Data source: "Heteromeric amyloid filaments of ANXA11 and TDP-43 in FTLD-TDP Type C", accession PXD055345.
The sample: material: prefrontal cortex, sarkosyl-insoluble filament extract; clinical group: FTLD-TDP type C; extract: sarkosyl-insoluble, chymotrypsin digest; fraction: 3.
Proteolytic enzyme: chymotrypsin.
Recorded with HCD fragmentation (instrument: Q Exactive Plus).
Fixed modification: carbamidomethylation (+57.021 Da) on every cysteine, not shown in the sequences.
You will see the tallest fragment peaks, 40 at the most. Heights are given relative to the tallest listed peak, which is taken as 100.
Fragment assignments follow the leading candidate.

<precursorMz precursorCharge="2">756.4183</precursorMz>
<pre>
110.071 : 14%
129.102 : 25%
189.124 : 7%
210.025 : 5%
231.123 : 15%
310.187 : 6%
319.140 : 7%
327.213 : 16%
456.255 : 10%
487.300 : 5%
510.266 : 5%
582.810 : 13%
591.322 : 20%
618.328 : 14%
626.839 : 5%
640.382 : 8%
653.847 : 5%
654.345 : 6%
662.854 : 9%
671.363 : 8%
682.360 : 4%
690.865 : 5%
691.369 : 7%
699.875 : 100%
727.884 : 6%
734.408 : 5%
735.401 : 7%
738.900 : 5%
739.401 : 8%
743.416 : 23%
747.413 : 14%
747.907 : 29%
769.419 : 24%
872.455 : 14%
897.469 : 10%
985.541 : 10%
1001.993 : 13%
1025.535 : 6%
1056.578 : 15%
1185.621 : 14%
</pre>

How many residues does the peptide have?
14 residues long.

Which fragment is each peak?
| m/z | ion |
|---|---|
| 189.124 | y2 +GL |
| 487.300 | y5 +RAA |
| 743.416 | y7 +QQ |
| 872.455 | y8 +E |
| 985.541 | y9 +L |
| 1056.578 | y10 +A |
| 1185.621 | y11 +E |
| 671.363 | y12++ +R |
| 699.875 | y13++ +G |
| 327.213 | b3 +LGR |
| 456.255 | b4 +E |
| 640.382 | b6 +AL |
| 769.419 | b7 +E |
| 897.469 | b8 +Q |
| 1025.535 | b9 +Q |
| 591.322 | b10++ +R |
| 626.839 | b11++ +A |
| 690.865 | b13++ +AG |
| 662.854 | y12-NH3++ |
| 691.369 | y13-NH3++ |
| 310.187 | b3-NH3 |
| 510.266 | b5-NH3 |
| 582.810 | b10-NH3++ |
| 618.328 | b11-NH3++ |
| 653.847 | b12-NH3++ |
| 682.360 | b13-NH3++ |
| 747.413 | p-H2O++ |
| 747.907 | p-NH3++ |
| 654.345 | b12-NH3++ isotope |

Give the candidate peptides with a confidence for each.
1) LGREALEQQRAAGL, 99%

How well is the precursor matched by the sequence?
The calculated m/z is 756.4181, so the error is +0.3 ppm.

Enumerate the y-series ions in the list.
y2, y5, y7, y8, y9, y10, y11, y12 and y13.

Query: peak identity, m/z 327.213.
m/z: 327.213 | Ion: b3 | Description: the first 3 residues (LGR), charge 1+

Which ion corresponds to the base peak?
For m/z 699.875, the assignment is y13++: the last 13 residues (GREALEQQRAAGL), charge 2+.